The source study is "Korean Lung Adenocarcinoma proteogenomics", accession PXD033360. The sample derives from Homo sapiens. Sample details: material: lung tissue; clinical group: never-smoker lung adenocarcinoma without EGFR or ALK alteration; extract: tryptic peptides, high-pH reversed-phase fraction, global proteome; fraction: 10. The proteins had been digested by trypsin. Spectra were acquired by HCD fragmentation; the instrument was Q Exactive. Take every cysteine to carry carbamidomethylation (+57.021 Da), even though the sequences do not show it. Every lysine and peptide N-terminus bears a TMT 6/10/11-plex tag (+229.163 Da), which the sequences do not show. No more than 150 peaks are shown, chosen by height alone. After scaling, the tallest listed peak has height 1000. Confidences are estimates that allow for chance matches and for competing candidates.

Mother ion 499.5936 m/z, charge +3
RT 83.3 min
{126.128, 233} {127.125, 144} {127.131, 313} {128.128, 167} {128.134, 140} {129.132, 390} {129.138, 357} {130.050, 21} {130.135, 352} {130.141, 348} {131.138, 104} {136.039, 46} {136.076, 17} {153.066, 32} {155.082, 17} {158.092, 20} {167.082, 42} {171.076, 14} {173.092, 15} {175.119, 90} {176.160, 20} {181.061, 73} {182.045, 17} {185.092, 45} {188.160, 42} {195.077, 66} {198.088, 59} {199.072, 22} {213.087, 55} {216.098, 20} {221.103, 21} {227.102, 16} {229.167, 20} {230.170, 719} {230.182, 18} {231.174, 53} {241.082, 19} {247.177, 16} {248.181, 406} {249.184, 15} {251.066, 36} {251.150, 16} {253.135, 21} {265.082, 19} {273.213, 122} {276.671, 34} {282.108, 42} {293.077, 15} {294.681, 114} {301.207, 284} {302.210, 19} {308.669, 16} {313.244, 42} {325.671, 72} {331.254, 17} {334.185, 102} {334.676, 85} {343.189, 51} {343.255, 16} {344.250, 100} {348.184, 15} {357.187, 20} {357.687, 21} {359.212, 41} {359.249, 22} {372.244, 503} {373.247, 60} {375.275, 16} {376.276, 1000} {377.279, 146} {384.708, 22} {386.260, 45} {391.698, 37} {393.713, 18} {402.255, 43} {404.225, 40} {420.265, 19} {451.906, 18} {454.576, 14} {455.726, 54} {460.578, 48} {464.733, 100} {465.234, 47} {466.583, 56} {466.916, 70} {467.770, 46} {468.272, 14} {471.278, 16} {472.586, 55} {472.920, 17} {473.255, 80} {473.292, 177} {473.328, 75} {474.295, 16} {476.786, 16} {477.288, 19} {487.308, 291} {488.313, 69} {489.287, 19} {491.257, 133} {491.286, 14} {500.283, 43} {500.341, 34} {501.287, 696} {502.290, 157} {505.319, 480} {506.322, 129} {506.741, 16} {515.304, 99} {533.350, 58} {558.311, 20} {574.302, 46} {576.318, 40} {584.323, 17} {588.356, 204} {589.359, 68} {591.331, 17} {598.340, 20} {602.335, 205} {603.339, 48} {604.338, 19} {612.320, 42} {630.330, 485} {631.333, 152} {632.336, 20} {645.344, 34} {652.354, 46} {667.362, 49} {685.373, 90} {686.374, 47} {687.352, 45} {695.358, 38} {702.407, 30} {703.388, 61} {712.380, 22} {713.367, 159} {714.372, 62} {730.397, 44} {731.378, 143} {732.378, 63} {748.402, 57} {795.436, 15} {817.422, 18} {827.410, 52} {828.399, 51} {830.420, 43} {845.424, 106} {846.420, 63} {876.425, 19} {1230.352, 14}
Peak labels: y1 (376.276), y2 (505.319), y3 (652.354), b1 (301.207), b2 (372.244), b3 (501.287), b4 (630.330), b5 (731.378), b6 (845.424), y1-17 (359.249), y2-18 (487.308), y3-64 (588.356), b4-18 (612.320), b5-18 (713.367), b6-18 (827.410), b6-17 (828.399), a1 (273.213), a2 (344.250), a3 (473.292), a4 (602.335), a6 (817.422), int. TN-18 (198.088), int. TN (216.098), cleaved tag (230.170), reporter (126.128), reporter (127.125), reporter (127.131), reporter (128.128), reporter (128.134), reporter (129.132), reporter (129.138), reporter (130.135), reporter (130.141), reporter (131.138), cleaved tag M+1 (231.174), b1 M+1 (302.210), b2 M+1 (373.247), y1 M+1 (377.279), a3 M+1 (474.295), y2-18 M+1 (488.313), b3 M+1 (502.290), y2 M+1 (506.322), y3-64 M+1 (589.359), a4 M+1 (603.339), a4 M+2 (604.338), b4 M+1 (631.333), b4 M+2 (632.336), b5-18 M+1 (714.372), b5 M+1 (732.378), b6 M+1 (846.420)
Interpretation: AAEETNM(ox)EK - 99%
Mods: oxidation on M7; Elemental formula: C56[13C]8H107N13[15N]2O23S; Theoretical neutral mass: 1495.7594 Da; Backbone bonds with an ion: 8 of 8; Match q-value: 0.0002; Source protein: LIM domain and actin-binding protein 1 (LIMA1, Q9UHB6); Position in protein: 44-52; Organism: Homo sapiens; Precursor neutral mass: 1495.759 Da; Order taken from the database: none